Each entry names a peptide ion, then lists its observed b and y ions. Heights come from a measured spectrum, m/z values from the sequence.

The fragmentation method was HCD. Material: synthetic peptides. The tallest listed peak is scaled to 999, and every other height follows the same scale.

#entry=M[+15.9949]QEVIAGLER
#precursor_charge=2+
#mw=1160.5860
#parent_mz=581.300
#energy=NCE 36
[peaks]
    (175.119;340) = y(1)
    (276.101;440) = b(2)
    (304.162;60) = y(2)
    (405.144;470) = b(3)
    (417.246;40) = y(3)
    (474.267;390) = y(4)
    (504.212;120) = b(4)
    (545.304;899) = y(5)
    (658.388;999) = y(6)
    (757.457;809) = y(7)
    (886.499;759) = y(8)
    (1014.558;120) = y(9)

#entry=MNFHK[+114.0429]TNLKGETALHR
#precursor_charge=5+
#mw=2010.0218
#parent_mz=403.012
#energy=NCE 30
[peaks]
    (156.593;190) = y(2)(2+)
    (175.119;430) = y(1)
    (213.135;140) = y(3)(2+)
    (246.091;70) = b(2)
    (248.653;60) = y(4)(2+)
    (299.177;100) = y(5)(2+)
    (304.507;10) = y(8)(3+)
    (312.178;999) = y(2)
    (342.201;10) = y(9)(3+)
    (392.209;170) = y(7)(2+)
    (410.213;20) = b(9)(3+)
    (425.262;639) = y(3)
    (456.257;200) = y(8)(2+)
    (494.611;30) = y(12)(3+)
    (496.299;300) = y(4)
    (512.799;50) = y(9)(2+)
    (540.297;140) = y(13)(3+)
    (569.820;50) = y(10)(2+)
    (589.320;70) = y(14)(3+)
    (597.347;240) = y(5)
    (620.344;60) = y(11)(2+)
    (643.327;40) = b(10)(2+)
    (726.389;80) = y(6)
    (741.413;30) = y(12)(2+)
    (783.411;410) = y(7)
    (911.506;70) = y(8)

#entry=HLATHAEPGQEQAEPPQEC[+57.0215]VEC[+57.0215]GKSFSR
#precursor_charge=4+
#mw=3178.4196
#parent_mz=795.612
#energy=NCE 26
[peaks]
    (251.150;70) = b(2)
    (280.651;10) = b(5)(2+)
    (380.690;90) = b(7)(2+)
    (421.203;20) = y(7)(2+)
    (429.217;30) = b(8)(2+)
    (457.728;20) = b(9)(2+)
    (496.251;30) = y(4)
    (521.757;100) = b(10)(2+)
    (560.294;30) = b(5)
    (560.920;220) = y(14)(3+)
    (586.278;140) = b(11)(2+)
    (615.274;30) = y(10)(2+)
    (631.331;40) = b(6)
    (650.307;190) = b(12)(2+)
    (679.795;10) = y(11)(2+)
    (681.368;20) = y(6)
    (685.826;170) = b(13)(2+)
    (750.347;300) = b(14)(2+)
    (760.374;370) = b(7)
    (792.351;130) = y(13)(2+)
    (798.874;10) = b(15)(2+)
    (807.358;350) = y(21)(3+)
    (840.877;999) = y(14)(2+)
    (905.398;100) = y(15)(2+)
    (914.448;20) = b(9)
    (940.917;150) = y(16)(2+)
    (970.441;30) = y(8)
    (977.099;30) = y(26)(3+)
    (1004.946;60) = y(17)(2+)
    (1014.794;20) = y(27)(3+)
    (1042.506;30) = b(10)
    (1069.468;70) = y(18)(2+)
    (1171.549;30) = b(11)
    (1210.534;40) = y(21)(2+)
    (1370.645;10) = b(13)
    (1499.687;40) = b(14)
    (1680.747;10) = y(14)

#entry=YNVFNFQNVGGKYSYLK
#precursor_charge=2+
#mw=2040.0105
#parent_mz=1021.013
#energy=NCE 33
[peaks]
    (147.113;100) = y(1)
    (260.197;120) = y(2)
    (278.114;999) = b(2)
    (377.182;370) = b(3)
    (423.260;70) = y(3)
    (510.292;120) = y(4)
    (524.250;60) = b(4)
    (638.293;60) = b(5)
    (673.356;120) = y(5)
    (702.370;30) = y(12)(2+)
    (759.391;30) = y(13)(2+)
    (785.362;60) = b(6)
    (801.451;30) = y(6)
    (832.925;90) = y(14)(2+)
    (858.472;90) = y(7)
    (882.459;30) = y(15)(2+)
    (913.420;20) = b(7)
    (915.493;410) = y(8)
    (1014.562;140) = y(9)
    (1027.463;10) = b(8)
    (1126.532;20) = b(9)
    (1128.605;200) = y(10)
    (1256.663;130) = y(11)
    (1403.732;140) = y(12)
    (1517.775;110) = y(13)
    (1664.843;60) = y(14)

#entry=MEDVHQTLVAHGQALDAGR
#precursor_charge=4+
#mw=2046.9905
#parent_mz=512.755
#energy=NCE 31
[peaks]
    (175.119;110) = y(1)
    (232.140;50) = y(2)
    (261.090;190) = b(2)
    (303.178;579) = y(3)
    (306.626;30) = b(5)(2+)
    (370.655;40) = b(6)(2+)
    (376.117;80) = b(3)
    (418.204;300) = y(4)
    (462.736;490) = y(9)(2+)
    (482.898;30) = b(13)(3+)
    (498.254;200) = y(10)(2+)
    (525.278;619) = y(15)(3+)
    (531.289;250) = y(5)
    (547.789;250) = y(11)(2+)
    (558.301;330) = y(16)(3+)
    (596.643;519) = y(17)(3+)
    (602.326;360) = y(6)
    (604.331;210) = y(12)(2+)
    (612.245;30) = b(5)
    (639.657;999) = y(18)(3+)
    (654.855;460) = y(13)(2+)
    (659.814;20) = b(12)(2+)
    (718.884;350) = y(14)(2+)
    (723.843;60) = b(13)(2+)
    (730.384;190) = y(7)
    (759.362;50) = b(14)(2+)
    (787.406;849) = y(8)
    (841.351;20) = b(7)
    (873.417;20) = b(16)(2+)
    (924.465;150) = y(9)
    (995.502;120) = y(10)
    (1094.570;20) = y(11)
    (1124.541;20) = b(10)

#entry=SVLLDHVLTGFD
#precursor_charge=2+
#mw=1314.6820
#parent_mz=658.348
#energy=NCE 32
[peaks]
    (134.045;599) = y(1)
    (187.108;539) = b(2)
    (281.113;999) = y(2)
    (300.192;420) = b(3)
    (439.182;280) = y(4)
    (665.362;490) = b(6)
    (764.430;819) = b(7)
    (877.514;490) = b(8)
    (978.562;290) = b(9)
    (1016.505;240) = y(9)
    (1035.583;819) = b(10)
    (1129.589;290) = y(10)
    (1182.652;260) = b(11)

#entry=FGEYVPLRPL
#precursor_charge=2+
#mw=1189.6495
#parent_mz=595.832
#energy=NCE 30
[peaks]
    (205.097;130) = b(2)
    (229.155;30) = y(2)
    (298.200;50) = y(5)(2+)
    (334.140;210) = b(3)
    (385.256;20) = y(3)
    (497.203;100) = b(4)
    (595.393;999) = y(5)
    (596.271;30) = b(5)
    (694.461;160) = y(6)
    (857.524;140) = y(7)
    (962.509;10) = b(8)
    (986.567;30) = y(8)
    (1043.588;50) = y(9)

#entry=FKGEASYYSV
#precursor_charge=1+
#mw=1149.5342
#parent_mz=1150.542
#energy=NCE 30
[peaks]
    (276.171;480) = b(2)
    (333.192;100) = b(3)
    (368.182;130) = y(3)
    (462.235;260) = b(4)
    (533.272;480) = b(5)
    (618.277;140) = y(5)
    (620.304;500) = b(6)
    (783.367;999) = b(7)
    (875.378;150) = y(8)
    (946.430;849) = b(8)
    (1003.473;180) = y(9)
    (1033.463;380) = b(9)

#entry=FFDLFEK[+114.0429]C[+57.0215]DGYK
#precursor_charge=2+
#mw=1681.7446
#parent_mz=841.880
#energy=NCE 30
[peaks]
    (147.113;100) = y(1)
    (295.144;250) = b(2)
    (310.176;50) = y(2)
    (367.198;150) = y(3)
    (410.171;999) = b(3)
    (482.225;90) = y(4)
    (523.255;170) = b(4)
    (580.756;130) = y(8)(2+)
    (637.298;90) = y(9)(2+)
    (642.255;270) = y(5)
    (670.324;50) = b(5)
    (694.811;120) = y(10)(2+)
    (768.345;110) = y(11)(2+)
    (768.827;40) = b(11)(2+)
    (884.393;390) = y(6)
    (1013.436;619) = y(7)
    (1041.504;40) = b(7)
    (1160.504;849) = y(8)
    (1273.588;240) = y(9)
    (1316.562;30) = b(9)
    (1388.615;390) = y(10)
    (1535.683;30) = y(11)